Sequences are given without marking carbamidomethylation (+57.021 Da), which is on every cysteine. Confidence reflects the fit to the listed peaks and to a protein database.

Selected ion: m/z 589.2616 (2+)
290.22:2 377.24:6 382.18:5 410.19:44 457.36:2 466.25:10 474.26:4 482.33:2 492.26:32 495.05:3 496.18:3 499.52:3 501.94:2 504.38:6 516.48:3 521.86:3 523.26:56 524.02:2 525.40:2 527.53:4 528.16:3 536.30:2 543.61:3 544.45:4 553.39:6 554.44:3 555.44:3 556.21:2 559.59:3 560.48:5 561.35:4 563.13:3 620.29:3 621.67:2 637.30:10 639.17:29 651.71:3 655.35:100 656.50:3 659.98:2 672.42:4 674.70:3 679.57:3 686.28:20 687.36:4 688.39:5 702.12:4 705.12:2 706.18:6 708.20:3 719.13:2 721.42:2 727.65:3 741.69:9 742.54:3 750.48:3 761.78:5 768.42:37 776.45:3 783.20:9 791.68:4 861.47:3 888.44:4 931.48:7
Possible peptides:
* [+27.9949]-FAYLYDSDR | good, 90%
PTMs: formylation on the N-terminus; Calculated monoisotopic mass: 1176.5088 Da; Protein match: Glutamate receptor 2 (Gria2, P19491); Measured neutral mass: 1176.509 Da; Residues the ladder does not order: F1-A2, D8-R9
Peak identities:
ion	m/z
y(2)	290.22
y(3)	377.24
a(3)	382.18
b(3)	410.19
y(7)++	466.25
y(4)-H2O	474.26
y(4)	492.26
b(4)	523.26
y(5)-H2O	637.30
y(5)	655.35
y(5) isotope	656.50
b(5)	686.28
b(5) isotope	687.36
y(6)-H2O	750.48
y(6)	768.42
b(7)	888.44
y(7)	931.48

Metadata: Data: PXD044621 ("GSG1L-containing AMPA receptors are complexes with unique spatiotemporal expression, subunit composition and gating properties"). The sample comes from Rattus norvegicus. The study characterises AMPA receptor complexes containing the auxiliary subunit GSG1L in rat brain. GSG1L-containing complexes were affinity purified from solubilized brain membranes of wild-type rats with three anti-GSG1L antibodies, with GSG1L knockout brain as negative control, and co-purified proteins were quantified by LC-MS/MS. Affinity purification from solubilized rat brain membranes; SDS-PAGE, silver stain, lanes cut in two, in-gel trypsin digestion; nano-LC C18 reversed phase, Orbitrap Elite, positive ESI, CID top-10 data-dependent acquisition. Proteolysis: trypsin. Acquisition instrument: LTQ Orbitrap Elite. Fragment masses are of low resolution, good to about 0.5 m/z.